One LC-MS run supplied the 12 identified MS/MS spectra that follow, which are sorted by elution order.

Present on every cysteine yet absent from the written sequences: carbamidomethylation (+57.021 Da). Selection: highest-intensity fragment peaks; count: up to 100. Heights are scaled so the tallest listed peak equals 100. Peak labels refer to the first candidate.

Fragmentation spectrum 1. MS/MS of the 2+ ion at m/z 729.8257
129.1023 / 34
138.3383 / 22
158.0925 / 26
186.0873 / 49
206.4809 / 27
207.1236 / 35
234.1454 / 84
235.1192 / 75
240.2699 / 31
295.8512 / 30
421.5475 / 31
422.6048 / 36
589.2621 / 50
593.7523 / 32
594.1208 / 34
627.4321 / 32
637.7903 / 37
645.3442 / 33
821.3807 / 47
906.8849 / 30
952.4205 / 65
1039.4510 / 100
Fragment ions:
234.15: y2
821.38: y8
186.09: b2
952.42: b9
1039.45: b10
129.10: y1-H2O
158.09: a2
Possible peptides:
1. ANPHSMGAWSADSK | 0.90

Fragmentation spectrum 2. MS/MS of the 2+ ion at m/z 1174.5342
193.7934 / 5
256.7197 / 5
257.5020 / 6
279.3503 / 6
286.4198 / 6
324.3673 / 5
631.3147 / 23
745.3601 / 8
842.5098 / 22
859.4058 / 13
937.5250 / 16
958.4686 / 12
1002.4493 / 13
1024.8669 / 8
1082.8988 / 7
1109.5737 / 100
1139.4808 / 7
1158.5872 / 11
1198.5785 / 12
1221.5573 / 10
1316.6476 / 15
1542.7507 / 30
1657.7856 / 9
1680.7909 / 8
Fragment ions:
631.31: y6
745.36: y7
859.41: y8
958.47: y9
1158.59: y11
1316.65: y13
1542.75: y15
1657.79: y16
Possible peptides:
1. GTSGTDTADPEGTSIVNNPGSSQR | 0.90

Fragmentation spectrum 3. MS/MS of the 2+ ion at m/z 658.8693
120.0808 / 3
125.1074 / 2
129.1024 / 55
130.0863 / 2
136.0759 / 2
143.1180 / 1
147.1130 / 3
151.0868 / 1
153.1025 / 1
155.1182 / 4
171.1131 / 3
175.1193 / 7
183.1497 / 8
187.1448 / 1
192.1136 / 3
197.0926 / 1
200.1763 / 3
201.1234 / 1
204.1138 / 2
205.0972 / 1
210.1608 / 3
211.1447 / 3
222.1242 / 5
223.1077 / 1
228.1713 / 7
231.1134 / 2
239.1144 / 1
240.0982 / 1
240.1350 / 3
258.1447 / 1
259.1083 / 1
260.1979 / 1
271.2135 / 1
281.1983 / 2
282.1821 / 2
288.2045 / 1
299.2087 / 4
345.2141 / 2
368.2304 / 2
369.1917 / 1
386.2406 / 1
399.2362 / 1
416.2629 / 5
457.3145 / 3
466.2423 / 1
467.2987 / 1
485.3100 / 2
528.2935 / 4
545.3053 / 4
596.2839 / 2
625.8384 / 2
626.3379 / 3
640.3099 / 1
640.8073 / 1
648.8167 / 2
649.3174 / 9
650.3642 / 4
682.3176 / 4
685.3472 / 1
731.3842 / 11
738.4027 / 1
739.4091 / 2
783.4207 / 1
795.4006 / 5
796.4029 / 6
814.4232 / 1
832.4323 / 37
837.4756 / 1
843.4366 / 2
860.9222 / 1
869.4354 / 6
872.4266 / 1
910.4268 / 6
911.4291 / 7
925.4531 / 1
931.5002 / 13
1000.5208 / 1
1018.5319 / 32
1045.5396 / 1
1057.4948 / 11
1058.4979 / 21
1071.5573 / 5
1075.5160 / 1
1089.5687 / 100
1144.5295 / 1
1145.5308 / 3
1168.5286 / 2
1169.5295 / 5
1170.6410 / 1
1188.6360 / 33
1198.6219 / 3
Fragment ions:
175.12: y1
288.20: y2
416.26: y3
545.31: y4
731.38: y5
832.43: y6
931.50: y7
1018.53: y8
1089.57: y9
1188.64: y10
228.17: b2
299.21: b3
386.24: b4
485.31: b5
399.24: y3-NH3
814.42: y6-H2O
1000.52: y8-H2O
1071.56: y9-H2O
210.16: b2-H2O
211.14: b2-NH3
281.20: b3-H2O
282.18: b3-NH3
368.23: b4-H2O
467.30: b5-H2O
200.18: a2
271.21: a3
457.31: a5
650.36: precursor-NH3²⁺
143.12: int. VA-CO
171.11: int. VA
201.12: int. VT
240.14: int. VAS-H2O
258.14: int. VAS
Possible peptides:
1. KVASVTWEQIR | 0.99

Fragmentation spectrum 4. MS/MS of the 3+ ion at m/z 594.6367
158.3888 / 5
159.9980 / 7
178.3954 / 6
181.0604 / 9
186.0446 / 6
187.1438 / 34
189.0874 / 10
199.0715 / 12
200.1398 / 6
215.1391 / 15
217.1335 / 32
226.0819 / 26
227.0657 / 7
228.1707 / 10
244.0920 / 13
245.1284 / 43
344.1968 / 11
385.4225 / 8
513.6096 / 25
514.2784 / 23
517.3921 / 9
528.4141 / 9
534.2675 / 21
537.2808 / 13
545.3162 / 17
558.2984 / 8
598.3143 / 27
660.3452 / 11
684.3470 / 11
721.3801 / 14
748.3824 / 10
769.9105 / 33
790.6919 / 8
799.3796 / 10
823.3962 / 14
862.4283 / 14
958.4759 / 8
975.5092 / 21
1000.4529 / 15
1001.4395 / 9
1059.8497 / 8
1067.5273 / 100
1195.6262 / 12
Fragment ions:
545.32: y4
660.35: y5
823.40: y6
1067.53: y8
534.27: y8²⁺
1195.63: y9
598.31: y9²⁺
721.38: y11²⁺
769.91: y12²⁺
513.61: y12³⁺
244.09: b2
226.08: b2-H2O
227.07: b2-NH3
217.13: int. PF-CO
228.17: int. VK
245.13: int. PF
344.20: int. PFV
Possible peptides:
1. ENPFVKPFYDQNKR | 0.99
Apparently also in the isolation window: TSSNDFFTNR, 2+, precursor 594.77. Ions: b2 189.09, y4 537.28, y5 684.35, y6 799.38, y8 1000.45

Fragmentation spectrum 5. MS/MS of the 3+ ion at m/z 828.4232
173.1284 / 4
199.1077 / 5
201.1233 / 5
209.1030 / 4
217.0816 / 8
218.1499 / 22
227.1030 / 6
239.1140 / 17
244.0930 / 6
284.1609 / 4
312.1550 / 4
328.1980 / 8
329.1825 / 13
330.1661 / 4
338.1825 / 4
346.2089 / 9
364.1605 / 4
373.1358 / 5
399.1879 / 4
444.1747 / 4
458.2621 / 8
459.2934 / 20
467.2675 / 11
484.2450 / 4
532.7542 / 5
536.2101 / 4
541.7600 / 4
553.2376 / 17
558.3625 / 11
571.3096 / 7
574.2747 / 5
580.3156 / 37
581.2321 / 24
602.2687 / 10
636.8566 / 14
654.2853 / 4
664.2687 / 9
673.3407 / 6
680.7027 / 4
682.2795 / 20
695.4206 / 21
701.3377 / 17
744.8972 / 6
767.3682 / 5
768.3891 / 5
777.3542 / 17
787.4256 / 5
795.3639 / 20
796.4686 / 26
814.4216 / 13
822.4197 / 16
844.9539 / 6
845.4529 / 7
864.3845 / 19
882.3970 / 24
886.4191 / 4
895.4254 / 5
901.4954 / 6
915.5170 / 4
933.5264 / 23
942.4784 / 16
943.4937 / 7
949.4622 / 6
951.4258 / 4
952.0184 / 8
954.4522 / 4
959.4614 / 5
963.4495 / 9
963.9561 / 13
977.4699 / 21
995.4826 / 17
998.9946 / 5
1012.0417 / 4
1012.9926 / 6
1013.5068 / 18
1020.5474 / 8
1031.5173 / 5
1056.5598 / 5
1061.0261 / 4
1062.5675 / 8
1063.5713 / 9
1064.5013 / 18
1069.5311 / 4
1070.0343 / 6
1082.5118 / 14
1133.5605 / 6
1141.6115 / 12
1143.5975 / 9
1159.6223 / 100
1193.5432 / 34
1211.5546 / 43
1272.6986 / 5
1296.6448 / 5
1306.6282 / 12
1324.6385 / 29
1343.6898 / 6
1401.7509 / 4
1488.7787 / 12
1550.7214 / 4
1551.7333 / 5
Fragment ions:
218.15: y2
346.21: y3
459.29: y4
558.36: y5
695.42: y6
796.47: y7
933.53: y8
467.27: y8²⁺
1062.57: y9
1159.62: y10
580.32: y10²⁺
1272.70: y11
636.86: y11²⁺
1401.75: y12
1488.78: y13
744.90: y13²⁺
844.95: y15²⁺
901.50: y16²⁺
952.02: y17²⁺
1020.55: y18²⁺
244.09: b3
373.14: b4
444.17: b5
581.23: b6
682.28: b7
795.36: b8
882.40: b9
995.48: b10
1082.51: b11
541.76: b11²⁺
1211.55: b12
1324.64: b13
1550.72: b15
963.45: b18²⁺
1012.99: b19²⁺
1069.53: b20²⁺
1133.56: b21²⁺
201.12: y2-NH3
328.20: y3-H2O
329.18: y3-NH3
915.52: y8-H2O
458.26: y8-H2O²⁺
1141.61: y10-H2O
571.31: y10-H2O²⁺
1012.04: y18-NH3²⁺
664.27: b7-H2O
777.35: b8-H2O
864.38: b9-H2O
977.47: b10-H2O
1064.50: b11-H2O
532.75: b11-H2O²⁺
1193.54: b12-H2O
1306.63: b13-H2O
954.45: b18-H2O²⁺
553.24: a6
654.29: a7
767.37: a8
1296.64: a13
822.42: precursor-H2O³⁺
199.11: int. PE-CO
209.10: int. AH
217.08: int. SE
227.10: int. PE
239.11: int. HT
312.16: int. ISE-H2O
330.17: int. ISE
338.18: int. THV
364.16: int. PEH
602.27: int. PEHTH
701.34: int. PEHTHV
845.45: y15²⁺ iso1
963.96: b18²⁺ iso1
1063.57: y9 iso1
1070.03: b20²⁺ iso1
1551.73: b15 iso1
Possible peptides:
1. GGEEAHTLSISELPEHTHVLQAK | 0.99

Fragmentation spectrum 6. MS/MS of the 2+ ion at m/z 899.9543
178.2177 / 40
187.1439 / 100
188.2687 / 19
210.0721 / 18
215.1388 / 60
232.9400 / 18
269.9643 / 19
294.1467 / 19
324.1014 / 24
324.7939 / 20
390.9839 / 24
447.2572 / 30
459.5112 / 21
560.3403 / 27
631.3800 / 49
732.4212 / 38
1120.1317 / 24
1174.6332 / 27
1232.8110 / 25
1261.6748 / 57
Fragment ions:
447.26: y4
560.34: y5
631.38: y6
732.42: y7
1174.63: y11
1261.67: y12
215.14: b2
187.14: a2
324.10: int. YC
Possible peptides:
1. TIYCSSNQLTALNVSK | 0.90

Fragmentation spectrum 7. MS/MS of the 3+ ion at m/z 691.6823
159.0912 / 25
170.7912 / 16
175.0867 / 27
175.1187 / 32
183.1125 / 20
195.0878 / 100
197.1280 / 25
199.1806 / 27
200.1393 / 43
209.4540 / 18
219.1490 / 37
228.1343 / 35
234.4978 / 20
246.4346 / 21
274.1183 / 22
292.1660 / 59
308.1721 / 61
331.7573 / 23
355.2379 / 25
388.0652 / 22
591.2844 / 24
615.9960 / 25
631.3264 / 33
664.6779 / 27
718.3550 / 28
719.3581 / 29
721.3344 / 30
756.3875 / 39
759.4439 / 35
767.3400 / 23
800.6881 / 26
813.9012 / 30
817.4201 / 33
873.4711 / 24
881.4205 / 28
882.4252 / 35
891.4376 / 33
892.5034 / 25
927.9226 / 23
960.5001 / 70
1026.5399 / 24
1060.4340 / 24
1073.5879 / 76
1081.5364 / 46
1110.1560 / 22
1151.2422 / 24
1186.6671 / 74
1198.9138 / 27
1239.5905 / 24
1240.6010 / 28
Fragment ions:
631.33: y5
718.36: y6
881.42: y7
1081.54: y9
721.33: y13²⁺
891.44: y16²⁺
292.17: b2
817.42: y7-CH4SO
Possible peptides:
1. YKLNLSDGTSLYSHSLM(+15.99)K | 0.90
Apparently also in the isolation window: GHILSDEDLIIR, 2+, precursor 690.88. Ions: y1 175.12, b2 195.09, b3 308.17, y7 873.47, y8 960.50, y9 1073.59, y10 1186.67

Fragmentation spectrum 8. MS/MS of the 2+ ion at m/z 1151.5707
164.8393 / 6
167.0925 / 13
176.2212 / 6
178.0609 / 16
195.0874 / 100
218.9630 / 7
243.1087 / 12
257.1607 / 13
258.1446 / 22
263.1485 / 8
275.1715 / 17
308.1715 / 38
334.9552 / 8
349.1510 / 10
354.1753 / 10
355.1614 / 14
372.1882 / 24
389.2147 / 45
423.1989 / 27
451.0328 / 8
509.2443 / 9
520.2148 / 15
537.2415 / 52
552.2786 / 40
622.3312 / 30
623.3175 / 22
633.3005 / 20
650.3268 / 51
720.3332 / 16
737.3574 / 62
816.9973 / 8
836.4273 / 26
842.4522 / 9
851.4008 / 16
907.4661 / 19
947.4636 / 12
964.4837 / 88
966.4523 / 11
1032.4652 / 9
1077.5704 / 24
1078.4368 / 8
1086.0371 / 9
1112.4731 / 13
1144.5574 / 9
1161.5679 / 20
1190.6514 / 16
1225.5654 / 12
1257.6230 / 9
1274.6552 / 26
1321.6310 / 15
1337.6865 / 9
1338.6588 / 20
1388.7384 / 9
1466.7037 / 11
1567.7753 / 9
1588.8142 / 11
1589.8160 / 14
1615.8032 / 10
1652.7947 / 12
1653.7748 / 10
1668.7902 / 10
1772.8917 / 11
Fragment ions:
275.17: y2
389.21: y3
552.28: y4
623.32: y5
836.43: y7
907.47: y8
964.48: y9
1077.57: y10
1190.65: y11
1337.69: y12
1652.79: y15
195.09: b2
308.17: b3
423.20: b4
537.24: b5
650.33: b6
737.36: b7
851.40: b8
1112.47: b10
1225.57: b11
1338.66: b12
1466.70: b14
257.16: y2-H2O
258.14: y2-NH3
372.19: y3-NH3
947.46: y9-NH3
1588.81: y15-CH4SO
520.21: b5-NH3
633.30: b6-NH3
720.33: b7-NH3
1161.57: b11-CH4SO
1274.66: b12-CH4SO
1321.63: b12-NH3
167.09: a2
509.24: a5
622.33: a6
243.11: int. NQ
349.15: int. NAY
1589.82: y15-CH4SO iso1
Possible peptides:
1. GHLDNISNNM(+15.99)LIGAVNAYNQK | 0.99

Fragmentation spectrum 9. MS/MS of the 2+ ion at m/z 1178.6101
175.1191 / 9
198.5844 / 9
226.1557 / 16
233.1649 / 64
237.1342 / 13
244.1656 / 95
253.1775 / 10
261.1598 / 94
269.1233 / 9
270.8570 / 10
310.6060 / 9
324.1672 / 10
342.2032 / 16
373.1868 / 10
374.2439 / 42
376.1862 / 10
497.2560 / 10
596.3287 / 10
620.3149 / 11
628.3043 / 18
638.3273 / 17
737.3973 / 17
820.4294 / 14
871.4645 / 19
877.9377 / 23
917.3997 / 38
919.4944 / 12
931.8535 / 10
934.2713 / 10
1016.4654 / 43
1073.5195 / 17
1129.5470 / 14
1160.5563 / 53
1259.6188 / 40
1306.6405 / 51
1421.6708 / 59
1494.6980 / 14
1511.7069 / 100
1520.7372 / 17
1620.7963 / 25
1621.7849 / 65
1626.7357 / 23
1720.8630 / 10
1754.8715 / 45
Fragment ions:
244.17: y2
871.46: y8
1073.52: y10
1160.56: y11
1259.62: y12
1754.87: y17
877.94: y17²⁺
261.16: b2
374.24: b3
226.16: y2-H2O
233.16: a2
269.12: int. PNG
342.20: int. LLD
Possible peptides:
1. FILLDPNGNIVSSDATRPSDPK | 0.90

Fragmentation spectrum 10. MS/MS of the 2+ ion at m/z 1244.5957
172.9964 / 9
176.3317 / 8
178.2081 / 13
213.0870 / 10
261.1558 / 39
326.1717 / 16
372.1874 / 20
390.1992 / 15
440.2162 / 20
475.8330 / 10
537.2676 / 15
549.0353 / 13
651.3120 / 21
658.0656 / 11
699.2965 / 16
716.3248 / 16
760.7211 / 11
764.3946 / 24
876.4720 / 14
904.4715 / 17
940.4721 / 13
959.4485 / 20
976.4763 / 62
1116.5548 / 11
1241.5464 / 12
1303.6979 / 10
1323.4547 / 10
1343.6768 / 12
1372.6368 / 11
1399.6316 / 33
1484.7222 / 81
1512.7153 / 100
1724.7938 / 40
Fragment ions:
261.16: y2
390.20: y3
537.27: y4
651.31: y5
764.39: y6
976.48: y8
1303.70: y11
940.47: y15²⁺
1399.63: b12
1512.72: b13
1724.79: b15
372.19: y3-H2O
959.45: y8-NH3
1484.72: a13
213.09: int. PD
326.17: int. IPD
440.22: int. PDLN
716.32: int. PDLNFE
Possible peptides:
1. ASFSTDCRPYTLIPDLNFENK | 0.90

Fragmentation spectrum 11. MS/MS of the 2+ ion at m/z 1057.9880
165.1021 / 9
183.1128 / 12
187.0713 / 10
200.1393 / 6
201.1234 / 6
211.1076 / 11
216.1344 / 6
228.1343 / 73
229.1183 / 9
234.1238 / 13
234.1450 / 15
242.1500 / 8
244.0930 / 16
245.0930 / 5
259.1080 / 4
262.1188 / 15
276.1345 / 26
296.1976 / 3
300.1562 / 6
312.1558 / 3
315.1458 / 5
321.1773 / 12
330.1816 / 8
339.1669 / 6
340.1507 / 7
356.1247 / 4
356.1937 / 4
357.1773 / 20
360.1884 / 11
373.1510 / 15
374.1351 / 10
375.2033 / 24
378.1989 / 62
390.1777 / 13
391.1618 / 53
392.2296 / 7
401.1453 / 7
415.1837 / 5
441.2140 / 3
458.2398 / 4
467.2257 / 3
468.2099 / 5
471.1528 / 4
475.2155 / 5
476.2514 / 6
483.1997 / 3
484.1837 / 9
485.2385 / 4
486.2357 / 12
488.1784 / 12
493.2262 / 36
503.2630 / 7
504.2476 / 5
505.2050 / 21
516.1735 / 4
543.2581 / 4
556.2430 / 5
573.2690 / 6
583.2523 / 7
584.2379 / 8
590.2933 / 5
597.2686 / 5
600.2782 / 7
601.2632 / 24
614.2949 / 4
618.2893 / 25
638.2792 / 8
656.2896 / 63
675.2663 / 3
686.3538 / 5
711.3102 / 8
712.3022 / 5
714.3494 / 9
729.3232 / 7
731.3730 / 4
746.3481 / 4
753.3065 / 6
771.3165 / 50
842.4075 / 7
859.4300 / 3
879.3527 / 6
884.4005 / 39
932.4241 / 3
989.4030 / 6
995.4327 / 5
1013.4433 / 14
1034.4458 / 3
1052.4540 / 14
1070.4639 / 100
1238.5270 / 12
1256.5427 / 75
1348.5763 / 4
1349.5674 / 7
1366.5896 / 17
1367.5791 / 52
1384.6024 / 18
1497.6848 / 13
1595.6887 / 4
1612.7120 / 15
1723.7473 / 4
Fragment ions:
234.15: y2
321.18: y3
378.20: y4
493.23: y5
656.29: y6
771.32: y7
884.40: y8
1013.44: y9
1070.46: y10
1256.54: y11
1384.60: y12
1497.68: y13
1612.71: y14
228.13: b2
375.20: b3
503.26: b4
618.29: b5
731.37: b6
859.43: b7
216.13: y2-H2O
360.19: y4-H2O
475.22: y5-H2O
638.28: y6-H2O
753.31: y7-H2O
995.43: y9-H2O
1052.45: y10-H2O
1238.53: y11-H2O
1366.59: y12-H2O
1367.58: y12-NH3
1595.69: y14-NH3
1723.75: y15-NH3
211.11: b2-NH3
486.24: b4-NH3
600.28: b5-H2O
601.26: b5-NH3
714.35: b6-NH3
842.41: b7-NH3
200.14: a2
590.29: a5
187.07: int. GE
201.12: int. DI-CO
229.12: int. DI
234.12: int. NF-CO
242.15: int. IQ
244.09: int. QD
262.12: int. NF
276.13: int. FQ
300.16: int. GEL
315.15: int. QW
357.18: int. QDI
373.15: int. WGE
390.18: int. NFQ
391.16: int. FQD
415.18: int. GELD
485.24: int. QDIQ
504.25: int. FQDI
505.21: int. NFQD
543.26: int. DIQW
Possible peptides:
1. INFQDIQWGELDYDGSSK | 0.99

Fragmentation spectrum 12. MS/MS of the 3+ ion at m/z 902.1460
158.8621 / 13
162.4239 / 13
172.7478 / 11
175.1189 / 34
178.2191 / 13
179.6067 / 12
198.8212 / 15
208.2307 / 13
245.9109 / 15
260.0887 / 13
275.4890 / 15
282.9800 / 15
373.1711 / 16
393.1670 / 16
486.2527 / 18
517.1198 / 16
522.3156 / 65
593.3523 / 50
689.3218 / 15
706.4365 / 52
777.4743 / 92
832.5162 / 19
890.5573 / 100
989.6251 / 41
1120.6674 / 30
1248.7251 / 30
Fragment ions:
175.12: y1
522.32: y4
593.35: y5
706.44: y6
777.47: y7
890.56: y8
989.63: y9
1120.67: y10
1248.73: y11
373.17: b3
486.25: b4
Possible peptides:
1. EDKIIANPNCSTIQMVLALAPLHR | 0.90

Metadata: The sample comes from Flavobacterium johnsoniae UW101. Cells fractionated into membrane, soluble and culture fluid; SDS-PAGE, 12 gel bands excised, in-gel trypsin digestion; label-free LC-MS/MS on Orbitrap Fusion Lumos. Experimental condition: strain: UW101; extract: SDS-PAGE gel bands, trypsin digest. Proteolysis: trypsin. Mass spectrometer used: Orbitrap Fusion Lumos.